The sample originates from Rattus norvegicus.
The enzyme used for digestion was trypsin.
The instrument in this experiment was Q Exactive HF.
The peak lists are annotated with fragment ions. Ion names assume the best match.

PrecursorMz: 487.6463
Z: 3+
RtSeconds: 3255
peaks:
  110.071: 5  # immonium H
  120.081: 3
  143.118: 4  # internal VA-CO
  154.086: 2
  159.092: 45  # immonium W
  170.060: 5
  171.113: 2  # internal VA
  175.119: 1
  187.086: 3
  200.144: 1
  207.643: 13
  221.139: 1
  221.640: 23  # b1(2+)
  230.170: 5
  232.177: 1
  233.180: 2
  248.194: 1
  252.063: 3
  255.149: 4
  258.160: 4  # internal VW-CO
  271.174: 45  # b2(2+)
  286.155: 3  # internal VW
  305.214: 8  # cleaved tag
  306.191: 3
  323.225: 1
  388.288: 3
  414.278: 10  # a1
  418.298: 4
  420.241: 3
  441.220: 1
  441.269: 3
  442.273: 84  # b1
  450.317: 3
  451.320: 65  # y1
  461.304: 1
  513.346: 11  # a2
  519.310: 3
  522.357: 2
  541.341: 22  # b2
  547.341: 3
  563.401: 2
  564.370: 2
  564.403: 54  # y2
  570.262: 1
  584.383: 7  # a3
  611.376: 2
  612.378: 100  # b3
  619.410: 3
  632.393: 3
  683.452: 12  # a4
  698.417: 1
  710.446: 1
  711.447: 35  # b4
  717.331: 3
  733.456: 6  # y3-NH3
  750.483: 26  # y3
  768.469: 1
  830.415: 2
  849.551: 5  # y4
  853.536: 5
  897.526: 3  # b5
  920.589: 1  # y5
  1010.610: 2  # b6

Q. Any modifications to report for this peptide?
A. Yes, as follows: a TMTpro tag on the N-terminus and a TMTpro tag on K7.

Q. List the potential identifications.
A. [TMTpro]-HVAVWLK[TMTpro] (prob. 99%)

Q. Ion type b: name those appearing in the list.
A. b1, b2, b3, b4, b5 and b6.

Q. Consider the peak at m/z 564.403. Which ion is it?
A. m/z 564.403 is identified as y2, representing the last 2 residues (LK), charge 1+.